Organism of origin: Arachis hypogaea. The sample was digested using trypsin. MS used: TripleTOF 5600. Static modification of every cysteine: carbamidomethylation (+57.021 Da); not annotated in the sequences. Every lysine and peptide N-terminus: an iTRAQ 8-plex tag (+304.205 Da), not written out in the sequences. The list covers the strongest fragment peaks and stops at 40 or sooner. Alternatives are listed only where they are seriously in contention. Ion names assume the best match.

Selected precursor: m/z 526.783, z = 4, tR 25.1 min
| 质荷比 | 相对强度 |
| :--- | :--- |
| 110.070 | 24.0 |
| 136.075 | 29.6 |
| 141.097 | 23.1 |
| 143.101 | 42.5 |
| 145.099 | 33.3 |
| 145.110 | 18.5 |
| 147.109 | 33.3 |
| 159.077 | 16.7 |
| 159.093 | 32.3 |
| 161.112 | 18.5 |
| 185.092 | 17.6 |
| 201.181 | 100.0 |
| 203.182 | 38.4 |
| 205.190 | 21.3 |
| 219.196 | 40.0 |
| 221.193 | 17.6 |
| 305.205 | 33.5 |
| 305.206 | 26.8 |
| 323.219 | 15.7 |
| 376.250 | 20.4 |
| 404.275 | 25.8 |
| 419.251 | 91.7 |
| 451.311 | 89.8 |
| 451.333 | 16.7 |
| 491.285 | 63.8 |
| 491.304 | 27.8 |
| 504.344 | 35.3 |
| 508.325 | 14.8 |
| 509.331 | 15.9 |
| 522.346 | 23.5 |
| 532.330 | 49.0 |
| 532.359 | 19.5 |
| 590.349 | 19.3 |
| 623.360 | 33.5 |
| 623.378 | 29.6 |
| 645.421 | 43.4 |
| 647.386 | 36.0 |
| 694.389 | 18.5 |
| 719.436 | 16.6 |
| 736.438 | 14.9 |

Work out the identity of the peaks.
451.311,y1 +K
508.325,y2 +G
623.360,y3 +N[Deamidated]
736.438,y4 +L
419.251,y5^2 +T
491.285,b1 +W
590.349,b2 +V
647.386,b3 +G
491.304,y2-17
159.093,imm(W)
305.206,cleaved tag

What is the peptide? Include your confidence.
WVGMTGETTTLN[Deamidated]GK
Match probability: 98%